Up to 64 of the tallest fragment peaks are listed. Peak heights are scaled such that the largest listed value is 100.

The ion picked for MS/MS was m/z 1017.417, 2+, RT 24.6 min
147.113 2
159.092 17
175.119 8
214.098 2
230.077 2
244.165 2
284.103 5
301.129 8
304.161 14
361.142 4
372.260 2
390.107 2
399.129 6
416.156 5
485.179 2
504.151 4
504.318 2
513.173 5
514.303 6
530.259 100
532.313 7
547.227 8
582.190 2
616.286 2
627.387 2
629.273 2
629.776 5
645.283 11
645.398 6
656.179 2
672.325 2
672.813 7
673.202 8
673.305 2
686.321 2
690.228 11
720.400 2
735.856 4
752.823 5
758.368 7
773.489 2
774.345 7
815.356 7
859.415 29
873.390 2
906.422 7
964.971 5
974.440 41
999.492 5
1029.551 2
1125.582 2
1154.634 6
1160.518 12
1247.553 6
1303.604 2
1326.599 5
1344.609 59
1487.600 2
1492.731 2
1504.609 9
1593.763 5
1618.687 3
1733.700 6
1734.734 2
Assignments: {"175.119": "y1 +R", "304.161": "y2 +E", "530.259": "y4 +PE", "645.283": "y5 +D", "758.368": "y6 +I", "859.415": "y7 +T", "974.440": "y8 +N(deam)", "1160.518": "y9 +W", "1247.553": "y10 +S", "1344.609": "y11 +P", "672.813": "y11²⁺", "752.823": "y12²⁺ +C(cam)", "1618.687": "y13 +N", "1733.700": "y14 +D", "301.129": "b2 +WN", "416.156": "b3 +D", "690.228": "b5 +NC(cam)", "1326.599": "y11-H2O", "1487.600": "y12-NH3", "284.103": "b2-NH3", "399.129": "b3-NH3", "513.173": "b4-NH3", "673.202": "b5-NH3", "230.077": "int. ND", "390.107": "int. DNC(cam)", "504.151": "int. NDNC(cam)", "159.092": "imm W"}
Assignment: WNDNC(cam)PSWN(deam)TIDPEER, 0.99
Calculated monoisotopic mass: 2032.8221 Da
Share of listed intensity explained: 74%
Cleavages seen: 13 of 15
From protein: Calpain-2 catalytic subunit (CAPN2, P17655)
Protein positions: 297-312
Organism: Homo sapiens

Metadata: Sample species: Homo sapiens. Experimental condition: run type: fraction series; strain: MHCC97H; material: cells; health: hepatocellular carcinoma; method: Q Exactive, data-dependent LC-MS/MS; fraction: fraction 21. For these spectra the fragmentation method was HCD.